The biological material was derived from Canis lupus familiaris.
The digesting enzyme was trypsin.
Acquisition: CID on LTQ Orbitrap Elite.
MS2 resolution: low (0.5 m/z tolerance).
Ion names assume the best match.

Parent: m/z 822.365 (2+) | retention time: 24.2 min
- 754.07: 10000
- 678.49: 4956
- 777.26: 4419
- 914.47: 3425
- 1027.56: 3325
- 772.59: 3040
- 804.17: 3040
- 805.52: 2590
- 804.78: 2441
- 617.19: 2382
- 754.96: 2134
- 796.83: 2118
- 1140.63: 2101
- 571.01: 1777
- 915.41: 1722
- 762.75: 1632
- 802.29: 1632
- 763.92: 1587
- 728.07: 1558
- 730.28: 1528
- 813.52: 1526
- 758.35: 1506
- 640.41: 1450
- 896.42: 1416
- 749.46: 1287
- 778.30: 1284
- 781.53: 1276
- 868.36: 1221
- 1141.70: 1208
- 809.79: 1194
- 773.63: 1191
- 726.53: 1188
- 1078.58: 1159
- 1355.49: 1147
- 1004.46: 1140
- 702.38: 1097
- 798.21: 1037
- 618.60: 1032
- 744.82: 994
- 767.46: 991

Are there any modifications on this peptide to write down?
Yes. Modification(s): trioxidation on C2.

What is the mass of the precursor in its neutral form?
Result 1642.715 Da; calc: (m/z − 1.00728) × 2.

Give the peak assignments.
ion	m/z
y6	640.41
y7 +H	777.26
y8 +H	914.47
y9 +I	1027.56
y10 +L	1140.63
y10 2+	571.01
y12 2+ +SQ	678.49
y13 2+ +C(triox)	754.07
b5	617.19
b6 +I	730.28
b8 +HH	1004.46
y8-H2O	896.42
a6	702.38
y12 or a11	1355.49
precursor-H2O 2+	813.52
y7 13C	778.30
y8 13C	915.41
y10 13C	1141.70

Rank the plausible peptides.
HC(triox)SQLIHHSYEGGK - 0.90

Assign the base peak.
m/z 754.07 is due to y13 2+, that is, the last 13 residues (CSQLIHHSYEGGK), charge 2+.

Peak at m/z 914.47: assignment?
m/z 914.47 is due to y8, that is, the last 8 residues (HHSYEGGK), charge 1+.